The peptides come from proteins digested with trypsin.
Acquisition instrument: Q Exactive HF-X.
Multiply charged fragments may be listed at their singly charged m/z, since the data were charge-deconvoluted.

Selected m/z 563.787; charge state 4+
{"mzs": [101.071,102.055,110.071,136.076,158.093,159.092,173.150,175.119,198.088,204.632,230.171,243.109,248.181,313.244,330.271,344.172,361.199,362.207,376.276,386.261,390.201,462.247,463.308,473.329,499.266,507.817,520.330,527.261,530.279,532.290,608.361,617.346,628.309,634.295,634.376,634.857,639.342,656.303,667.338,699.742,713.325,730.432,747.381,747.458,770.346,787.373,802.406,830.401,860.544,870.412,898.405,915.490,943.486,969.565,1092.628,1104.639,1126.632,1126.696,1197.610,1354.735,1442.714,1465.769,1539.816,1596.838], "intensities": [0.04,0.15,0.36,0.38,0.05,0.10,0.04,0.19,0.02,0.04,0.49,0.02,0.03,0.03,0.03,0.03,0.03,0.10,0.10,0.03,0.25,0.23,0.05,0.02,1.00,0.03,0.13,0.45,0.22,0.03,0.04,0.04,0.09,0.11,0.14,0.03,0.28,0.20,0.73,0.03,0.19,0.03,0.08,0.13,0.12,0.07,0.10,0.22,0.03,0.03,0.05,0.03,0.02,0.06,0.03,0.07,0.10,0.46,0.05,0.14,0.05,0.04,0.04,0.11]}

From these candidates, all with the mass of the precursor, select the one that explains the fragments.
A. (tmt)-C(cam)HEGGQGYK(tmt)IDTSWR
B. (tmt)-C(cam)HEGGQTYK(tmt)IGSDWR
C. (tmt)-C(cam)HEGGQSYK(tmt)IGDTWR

The answer is C. Matched b and y ions: 12 for A, 11 for B and 15 for C.

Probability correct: 99%
Explained peaks: imm. Q = 101.071; imm. E = 102.055; imm. H = 110.071; imm. Y = 136.076; y1-NH3 = 158.093; imm. W = 159.092; y1 = 175.119; tag ion = 230.171; int GGQ = 243.109; y2-NH3 = 344.172; y2 = 361.199; a1 = 362.207; b1 = 390.201; y3 = 462.247; a2 = 499.266; b2 = 527.261; int SYK(tmt) = 608.361; a3 = 628.309; y5 = 634.295; b3 = 656.303; b4 = 713.325; y6 = 747.381; b5 = 770.346; a6 = 870.412; b6 = 898.405; y7 = 1104.639; y9 = 1354.735; y10-NH3 = 1465.769; y11 = 1539.816; y12 = 1596.838